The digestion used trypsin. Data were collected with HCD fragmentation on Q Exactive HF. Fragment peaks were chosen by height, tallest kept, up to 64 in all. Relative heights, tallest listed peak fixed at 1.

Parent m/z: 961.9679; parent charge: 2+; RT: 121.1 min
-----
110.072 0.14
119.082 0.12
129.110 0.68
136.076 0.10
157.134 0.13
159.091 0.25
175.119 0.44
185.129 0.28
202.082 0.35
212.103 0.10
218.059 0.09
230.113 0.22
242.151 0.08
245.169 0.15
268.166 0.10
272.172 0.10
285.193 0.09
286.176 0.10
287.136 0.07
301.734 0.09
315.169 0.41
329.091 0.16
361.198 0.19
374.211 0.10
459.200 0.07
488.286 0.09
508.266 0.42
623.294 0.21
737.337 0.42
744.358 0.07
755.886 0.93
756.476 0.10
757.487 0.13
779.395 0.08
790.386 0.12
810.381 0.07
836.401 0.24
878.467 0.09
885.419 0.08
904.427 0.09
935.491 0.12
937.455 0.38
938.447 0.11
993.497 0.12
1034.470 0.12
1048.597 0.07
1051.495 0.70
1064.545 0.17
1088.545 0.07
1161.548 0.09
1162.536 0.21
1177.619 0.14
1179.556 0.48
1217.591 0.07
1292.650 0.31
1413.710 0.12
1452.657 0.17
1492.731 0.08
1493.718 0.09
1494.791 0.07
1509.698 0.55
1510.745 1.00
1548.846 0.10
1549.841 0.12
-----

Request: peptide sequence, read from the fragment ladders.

The precursor ion (m/z 961.9679, charge 2+) has a neutral mass of 1921.921 Da.

From the C-terminus, the y series, with water plus one proton (19.018) as its origin:
y1 175.119: +156.101 = R
y2 361.198: +186.079 = W
y3 508.266: +147.068 = F
y4 623.294: +115.028 = D
y5 737.337: +114.043 = N
y6 836.401: +99.064 = V
y7 937.455: +101.054 = T
y8 1051.495: +114.040 = N
y9 1179.556: +128.061 = Q
y10 1292.650: +113.094 = L/I
y12 1509.698: +217.048 = a gap that fits C(+57.02) + G (order open)
Last y ion to whole peptide (MH+): 413.23 = unidentified residues

With a proton (1.007) as the starting point, the b ladder from the N-terminus reads:
b2 185.129: +184.122 = a gap that fits A + L/I (order open)
b3 286.176: +101.047 = T

b 286.176 plus y 1509.698 differs from the neutral mass plus two protons by 128.06 = Q

What the steps support is <gap 184.122>TQ<gap 217.048>LQNTVNDFWR; they leave the rest open. Read L as L or I.

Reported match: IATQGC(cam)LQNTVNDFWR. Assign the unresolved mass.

- IA: calculated 184.121, observed 184.122
- GC(cam): calculated 217.052, observed 217.048
Total: 1921.910 Da calculated, 1921.921 Da from the precursor.

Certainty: 99%
Interpreted peaks: y1 at 175.119, y2 at 361.198, y3 at 508.266, y4 at 623.294, y5 at 737.337, y6 at 836.401, y7 at 937.455, y8 at 1051.495, y9 at 1179.556, y10 at 1292.650, y11 at 1452.657, y12 at 1509.698, b2 at 185.129, b3 at 286.176, y8-NH3 at 1034.470, y9-H2O at 1161.548, y9-NH3 at 1162.536, y13-H2O^2+ at 810.381, b3-H2O at 268.166, a2 at 157.134, int(TQ-H2O) at 212.103, int(GC(cam)) at 218.059, int(TQ) at 230.113, int(LQ) at 242.151, int(TQG) at 287.136, int(NTV) at 315.169, int(QGC(cam)L) at 459.200, immonium W at 159.091